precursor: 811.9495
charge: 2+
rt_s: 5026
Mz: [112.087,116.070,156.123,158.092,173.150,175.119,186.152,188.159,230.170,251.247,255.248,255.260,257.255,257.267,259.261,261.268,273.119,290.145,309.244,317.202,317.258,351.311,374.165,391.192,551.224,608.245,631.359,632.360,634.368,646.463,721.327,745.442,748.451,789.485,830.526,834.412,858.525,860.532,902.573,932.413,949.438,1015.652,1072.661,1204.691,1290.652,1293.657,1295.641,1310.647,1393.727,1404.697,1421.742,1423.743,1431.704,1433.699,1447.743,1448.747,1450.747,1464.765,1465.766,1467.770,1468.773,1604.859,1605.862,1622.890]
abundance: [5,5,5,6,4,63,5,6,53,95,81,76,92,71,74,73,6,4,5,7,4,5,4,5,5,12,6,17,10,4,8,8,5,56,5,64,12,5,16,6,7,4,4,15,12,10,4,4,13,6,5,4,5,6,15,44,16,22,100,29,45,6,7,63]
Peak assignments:
834.41	y7
1622.89	prec
175.12	y1
789.49	b3
230.17	whole tag
902.57	b4
608.25	y5
721.33	y6
949.44	y8
317.20	b1
932.41	y8-NH3
158.09	y1-NH3
273.12	y2-NH3
551.22	y4
112.09	R-NH3 immonium
391.19	y3
290.15	y2
1015.65	b5
374.17	y3-NH3
646.46	a2
Best hit: (tmt)-SK(tmt)DLLGC(cam)TDR
Match probability: 99%
Not ruled out: none
Molecular formula: C62[13C]8H121N17[15N]2O22S
Matched intensity: 28%
Backbone bonds with an ion: 9 of 9
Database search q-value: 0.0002

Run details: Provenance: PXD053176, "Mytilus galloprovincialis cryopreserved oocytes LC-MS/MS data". The sample was sourced from Mytilus galloprovincialis. Conditions of this sample: material: oocytes; multiplexed conditions: seawater control, DMSO 1.5 M, ethylene glycol 1.5 M, each cryoprotectant with flash freezing or monitored slow freezing; fraction: 5. Enzymatic digestion was performed using trypsin. Instrument for these spectra: LTQ Orbitrap Elite.